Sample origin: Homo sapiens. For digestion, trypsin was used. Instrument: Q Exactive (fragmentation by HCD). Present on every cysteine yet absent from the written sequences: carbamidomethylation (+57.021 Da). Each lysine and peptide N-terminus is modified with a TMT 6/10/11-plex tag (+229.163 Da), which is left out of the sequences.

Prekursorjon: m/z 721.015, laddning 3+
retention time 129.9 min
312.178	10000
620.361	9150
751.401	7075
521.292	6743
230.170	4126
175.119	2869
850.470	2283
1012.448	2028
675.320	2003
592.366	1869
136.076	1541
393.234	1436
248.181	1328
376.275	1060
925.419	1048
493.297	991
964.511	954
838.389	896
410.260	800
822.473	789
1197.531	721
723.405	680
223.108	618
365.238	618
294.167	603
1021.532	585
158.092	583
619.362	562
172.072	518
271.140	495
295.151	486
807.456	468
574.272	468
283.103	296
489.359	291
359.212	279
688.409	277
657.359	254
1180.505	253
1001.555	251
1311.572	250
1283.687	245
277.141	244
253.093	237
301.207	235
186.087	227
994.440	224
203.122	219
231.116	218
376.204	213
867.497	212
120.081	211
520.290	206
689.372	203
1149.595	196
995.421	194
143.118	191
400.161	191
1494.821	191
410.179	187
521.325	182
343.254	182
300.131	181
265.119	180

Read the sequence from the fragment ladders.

The 3+ precursor at m/z 721.015 corresponds to a neutral mass of 2160.023 Da.

Reading the y ions from the C-terminus, with water plus a proton (19.018) as the start:
y1 175.119: +156.101 = R
y2 312.178: +137.059 = H
y4 574.272: +262.094 = a gap consistent with D + F, or M + M
y5 675.320: +101.048 = T
y6 838.389: +163.069 = Y
y7 925.419: +87.030 = S
y8 1012.448: +87.029 = S
y10 1197.531: +185.083 = a gap consistent with A + N, or G + Q
y11 1311.572: +114.041 = N
Spacing between the final y ion and MH+: 849.46 = residues not identified by this step

b series, reading in from the N-terminus, initial value a proton (1.007):
b1 393.234: +392.227 = Y with the terminal +229.16
b2 521.292: +128.058 = Q
b3 620.361: +99.069 = V
b4 751.401: +131.040 = M
b5 850.470: +99.069 = V
b6 964.511: +114.041 = N
b7 1021.532: +57.021 = G
b8 1149.595: +128.063 = Q

Combined: YQVMVNGQSSYT<262.094>HR. These steps give only the mass of each gap.

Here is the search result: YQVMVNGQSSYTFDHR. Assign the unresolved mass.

Gap 262.094 -> FD (262.095)
The whole peptide comes to 2160.026 Da, against 2160.023 measured.

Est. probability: 0.99
Peak assignments: 120.08 [immonium F], 136.08 [immonium Y], 158.09 [y1-17], 172.07 [internal NG], 175.12 [y1], 186.09 [internal GQ], 203.12 [internal VM-28], 230.17 [cleaved tag], 231.12 [internal VM], 253.09 [internal DH], 265.12 [internal YT], 271.14 [internal VNG], 294.17 [y2-18], 295.15 [y2-17], 300.13 [internal NGQ], 312.18 [y2], 365.24 [a1], 393.23 [b1], 400.16 [internal FDH], 410.18 [y3-17], 493.30 [a2], 521.29 [b2], 574.27 [y4], 592.37 [a3], 620.36 [b3], 675.32 [y5], 723.41 [a4], 751.40 [b4], 822.47 [a5], 838.39 [y6], 850.47 [b5], 925.42 [y7], 964.51 [b6], 994.44 [y8-18], 995.42 [y8-17], 1012.45 [y8], 1021.53 [b7], 1149.60 [b8], 1180.51 [y10-17], 1197.53 [y10], 1311.57 [y11]